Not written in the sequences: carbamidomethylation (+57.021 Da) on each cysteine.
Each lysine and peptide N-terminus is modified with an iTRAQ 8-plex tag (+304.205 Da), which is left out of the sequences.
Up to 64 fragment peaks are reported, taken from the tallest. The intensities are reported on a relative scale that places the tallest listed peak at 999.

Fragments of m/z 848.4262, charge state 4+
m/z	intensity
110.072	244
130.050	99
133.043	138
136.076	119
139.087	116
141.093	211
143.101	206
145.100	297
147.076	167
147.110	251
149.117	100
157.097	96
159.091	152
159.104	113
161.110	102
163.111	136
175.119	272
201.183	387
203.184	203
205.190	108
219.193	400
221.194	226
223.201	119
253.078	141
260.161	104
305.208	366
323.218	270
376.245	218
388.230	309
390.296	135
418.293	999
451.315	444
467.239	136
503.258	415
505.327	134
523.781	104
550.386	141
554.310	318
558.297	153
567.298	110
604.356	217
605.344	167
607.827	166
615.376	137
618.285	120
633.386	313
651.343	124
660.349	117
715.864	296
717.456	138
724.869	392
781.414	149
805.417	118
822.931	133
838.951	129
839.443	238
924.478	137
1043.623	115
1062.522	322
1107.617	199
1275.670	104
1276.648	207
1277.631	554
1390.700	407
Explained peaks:
imm(H)	110.072
imm(C(cam))	133.043
imm(Y)	136.076
b1	376.245
y1	451.315
b5++	467.239
b6++	523.781
y2	550.386
y7++	554.310
b7-H2O++	558.297
b7++	567.298
b8-H2O++	607.827
b9-H2O++	651.343
b9++	660.349
b10-H2O++	715.864
b10++	724.869
b11++	781.414
b4	805.417
b12-H2O++	822.931
b14++	924.478
y7	1107.617
Possible peptides: {"AYHEQLSVSEITNACFEPANQM(+15.99)VK": "99%"}
Modifications: oxidation on M22 | Calculated mass: 3389.6845 Da | Mass error: -2.6 ppm | Backbone bonds with an ion: 12 of 23 | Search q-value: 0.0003

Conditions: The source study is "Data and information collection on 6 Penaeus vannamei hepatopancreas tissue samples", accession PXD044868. Sample organism: Penaeus vannamei. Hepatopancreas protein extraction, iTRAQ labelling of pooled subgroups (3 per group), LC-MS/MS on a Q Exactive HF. Experimental condition: material: hepatopancreas; treatment: white spot syndrome virus infection; time: 12 h post infection. Digestion enzyme: trypsin. Acquisition was done on Q Exactive HF.